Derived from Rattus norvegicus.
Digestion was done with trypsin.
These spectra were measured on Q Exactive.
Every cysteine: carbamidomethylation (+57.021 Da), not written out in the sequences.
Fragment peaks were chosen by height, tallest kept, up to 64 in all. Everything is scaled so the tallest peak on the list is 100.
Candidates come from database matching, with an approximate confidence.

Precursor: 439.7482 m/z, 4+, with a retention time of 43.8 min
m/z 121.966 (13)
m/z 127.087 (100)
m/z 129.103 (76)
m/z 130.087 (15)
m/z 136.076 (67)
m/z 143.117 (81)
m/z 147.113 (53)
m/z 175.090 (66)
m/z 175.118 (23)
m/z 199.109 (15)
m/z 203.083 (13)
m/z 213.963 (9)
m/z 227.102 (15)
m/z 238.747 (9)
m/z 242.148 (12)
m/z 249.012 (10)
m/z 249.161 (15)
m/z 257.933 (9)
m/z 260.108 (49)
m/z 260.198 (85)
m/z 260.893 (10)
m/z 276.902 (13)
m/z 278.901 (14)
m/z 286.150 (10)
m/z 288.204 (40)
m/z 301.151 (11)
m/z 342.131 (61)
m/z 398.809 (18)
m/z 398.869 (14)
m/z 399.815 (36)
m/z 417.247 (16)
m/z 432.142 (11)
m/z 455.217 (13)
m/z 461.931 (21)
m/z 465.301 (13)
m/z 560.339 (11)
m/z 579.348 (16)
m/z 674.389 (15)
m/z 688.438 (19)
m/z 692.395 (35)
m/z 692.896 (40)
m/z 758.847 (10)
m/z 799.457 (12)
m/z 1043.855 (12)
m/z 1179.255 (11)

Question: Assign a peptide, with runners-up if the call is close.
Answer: AMGLPEDLIQKGKDIK, probability 99%

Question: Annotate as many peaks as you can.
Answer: 147.113 [y1] | 260.198 [y2] | 560.339 [y5] | 688.438 [y6] | 465.301 [y8^2] | 579.348 [y10^2] | 692.395 [y12^2] | 461.931 [y12^3] | 203.083 [b2] | 260.108 [b3] | 129.103 [y1-H2O] | 130.087 [y1-NH3] | 799.457 [y7-NH3] | 175.090 [a2] | 301.151 [GKD internal] | 342.131 [PED internal] | 455.217 [LPED internal] | 692.896 [y12^2 M+1]

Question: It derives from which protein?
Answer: Fatty acid-binding protein, liver (Fabp1, P02692), residues 21 to 36.